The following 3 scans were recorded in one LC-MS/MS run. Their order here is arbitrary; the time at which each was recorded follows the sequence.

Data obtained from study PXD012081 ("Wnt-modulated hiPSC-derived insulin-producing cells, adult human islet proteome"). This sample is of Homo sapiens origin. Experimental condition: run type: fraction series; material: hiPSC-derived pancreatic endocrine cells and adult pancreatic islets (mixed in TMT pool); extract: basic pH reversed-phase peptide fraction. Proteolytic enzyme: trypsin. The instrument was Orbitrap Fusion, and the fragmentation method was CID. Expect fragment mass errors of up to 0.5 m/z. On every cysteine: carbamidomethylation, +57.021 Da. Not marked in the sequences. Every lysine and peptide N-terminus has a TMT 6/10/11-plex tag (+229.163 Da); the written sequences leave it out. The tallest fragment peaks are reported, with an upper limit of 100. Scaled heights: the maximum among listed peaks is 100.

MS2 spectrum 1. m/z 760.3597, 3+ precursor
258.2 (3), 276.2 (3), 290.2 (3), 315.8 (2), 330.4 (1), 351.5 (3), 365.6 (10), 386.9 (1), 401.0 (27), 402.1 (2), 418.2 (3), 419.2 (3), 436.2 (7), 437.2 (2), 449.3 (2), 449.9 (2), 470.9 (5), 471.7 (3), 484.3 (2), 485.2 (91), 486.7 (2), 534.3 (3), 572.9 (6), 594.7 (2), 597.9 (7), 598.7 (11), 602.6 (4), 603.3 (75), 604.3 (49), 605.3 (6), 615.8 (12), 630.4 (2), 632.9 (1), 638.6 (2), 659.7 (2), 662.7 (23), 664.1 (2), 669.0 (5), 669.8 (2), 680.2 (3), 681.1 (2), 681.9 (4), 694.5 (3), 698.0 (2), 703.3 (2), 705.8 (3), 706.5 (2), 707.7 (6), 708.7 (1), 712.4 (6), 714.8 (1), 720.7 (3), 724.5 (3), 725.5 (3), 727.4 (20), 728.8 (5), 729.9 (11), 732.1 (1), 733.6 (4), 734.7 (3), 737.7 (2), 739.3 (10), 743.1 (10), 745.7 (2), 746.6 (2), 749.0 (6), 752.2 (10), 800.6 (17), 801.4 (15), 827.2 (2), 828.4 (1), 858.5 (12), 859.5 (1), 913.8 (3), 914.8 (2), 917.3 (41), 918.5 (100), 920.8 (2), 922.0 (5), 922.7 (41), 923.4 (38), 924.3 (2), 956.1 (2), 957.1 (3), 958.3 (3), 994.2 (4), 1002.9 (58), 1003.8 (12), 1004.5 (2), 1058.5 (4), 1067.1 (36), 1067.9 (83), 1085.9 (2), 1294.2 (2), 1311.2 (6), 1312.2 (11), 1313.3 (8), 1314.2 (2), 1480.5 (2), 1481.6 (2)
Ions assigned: 276.2 [y2], 436.2 [y3], 680.2 [y5], 827.2 [y6], 365.6 [b3(2+)], 401.0 [b4(2+)], 449.3 [b5(2+)], 485.2 [b6(2+)], 597.9 [b8(2+)], 662.7 [b9(2+)], 727.4 [b10(2+)], 922.7 [b13(2+)], 1002.9 [b14(2+)], 1067.1 [b15(2+)], 258.2 [y2-18], 418.2 [y3-18], 598.7 [y9-18(2+)], 800.6 [b4 or b11(2+)], 437.2 [y3 13C], 681.1 [y5 13C], 828.4 [y6 13C]
Interpretation: KAAAPAPEEEM[Oxidation]DECEQ - near certain, 99%
RT: 20.7 min

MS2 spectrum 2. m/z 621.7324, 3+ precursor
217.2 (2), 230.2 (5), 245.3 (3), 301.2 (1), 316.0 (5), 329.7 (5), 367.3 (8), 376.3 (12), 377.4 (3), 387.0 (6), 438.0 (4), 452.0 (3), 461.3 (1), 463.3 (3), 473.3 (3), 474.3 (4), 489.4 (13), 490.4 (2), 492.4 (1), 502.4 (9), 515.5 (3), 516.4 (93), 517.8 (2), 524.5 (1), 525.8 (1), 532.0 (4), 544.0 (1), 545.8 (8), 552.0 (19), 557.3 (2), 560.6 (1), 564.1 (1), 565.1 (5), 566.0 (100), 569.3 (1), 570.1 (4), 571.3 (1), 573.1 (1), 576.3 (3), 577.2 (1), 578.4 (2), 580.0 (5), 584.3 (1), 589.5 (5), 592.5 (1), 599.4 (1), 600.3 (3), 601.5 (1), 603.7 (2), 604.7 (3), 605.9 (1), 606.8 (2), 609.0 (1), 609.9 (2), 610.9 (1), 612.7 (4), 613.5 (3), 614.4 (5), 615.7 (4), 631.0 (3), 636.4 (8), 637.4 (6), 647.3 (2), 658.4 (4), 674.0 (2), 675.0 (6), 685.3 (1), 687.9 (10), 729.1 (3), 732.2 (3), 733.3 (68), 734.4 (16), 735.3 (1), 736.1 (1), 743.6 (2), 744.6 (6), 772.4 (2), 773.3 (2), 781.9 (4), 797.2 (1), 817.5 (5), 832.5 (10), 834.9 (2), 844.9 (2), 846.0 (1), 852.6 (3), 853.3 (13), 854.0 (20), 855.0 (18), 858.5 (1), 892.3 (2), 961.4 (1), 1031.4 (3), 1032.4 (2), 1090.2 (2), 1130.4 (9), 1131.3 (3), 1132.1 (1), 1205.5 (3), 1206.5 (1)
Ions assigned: 376.3 [y1], 489.4 [y2], 245.3 [y2(2+)], 636.4 [y3], 733.3 [y4], 367.3 [y4(2+)], 832.5 [y5], 658.4 [b2], 329.7 [b2(2+)], 516.4 [b5(2+)], 566.0 [b6(2+)], 614.4 [b7(2+)], 687.9 [b8(2+)], 744.6 [b9(2+)], 545.8 [y7-18(2+)], 377.4 [y1 13C], 490.4 [y2 13C], 734.4 [y4 13C]
Interpretation: AKPFEVPFLK - very likely, 90%
RT: 135.9 min

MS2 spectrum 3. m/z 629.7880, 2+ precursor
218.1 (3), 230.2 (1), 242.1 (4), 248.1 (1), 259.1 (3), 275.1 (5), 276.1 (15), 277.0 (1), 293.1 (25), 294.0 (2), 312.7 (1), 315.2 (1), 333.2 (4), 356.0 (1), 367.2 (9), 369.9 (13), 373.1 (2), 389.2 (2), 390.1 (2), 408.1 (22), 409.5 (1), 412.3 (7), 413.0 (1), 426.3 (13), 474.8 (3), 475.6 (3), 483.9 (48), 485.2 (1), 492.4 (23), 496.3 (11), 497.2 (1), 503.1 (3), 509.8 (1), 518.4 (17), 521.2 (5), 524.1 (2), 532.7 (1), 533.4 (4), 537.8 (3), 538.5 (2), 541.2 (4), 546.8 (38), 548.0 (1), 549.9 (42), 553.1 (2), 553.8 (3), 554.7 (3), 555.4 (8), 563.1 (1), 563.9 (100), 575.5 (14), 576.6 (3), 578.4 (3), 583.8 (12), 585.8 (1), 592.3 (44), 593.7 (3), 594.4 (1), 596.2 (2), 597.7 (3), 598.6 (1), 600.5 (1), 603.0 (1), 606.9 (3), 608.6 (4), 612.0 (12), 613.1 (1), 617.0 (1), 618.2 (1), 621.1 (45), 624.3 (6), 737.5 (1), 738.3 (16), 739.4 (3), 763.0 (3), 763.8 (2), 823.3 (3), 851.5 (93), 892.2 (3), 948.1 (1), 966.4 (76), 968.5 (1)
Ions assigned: 293.1 [y3], 408.1 [y4], 521.2 [y5], 367.2 [b1], 496.3 [b2], 624.3 [b3], 738.3 [b4], 369.9 [b4(2+)], 851.5 [b5], 426.3 [b5(2+)], 966.4 [b6], 483.9 [b6(2+)], 563.9 [b7(2+)], 592.3 [b8(2+)], 275.1 [y3-18], 276.1 [y3-17], 390.1 [y4-18], 503.1 [y5-18], 621.1 [precursor-18(2+)], 497.2 [b2 13C], 739.4 [b4 13C]
Interpretation: HEQNIDCGG - near certain, 99%
RT: 7.3 min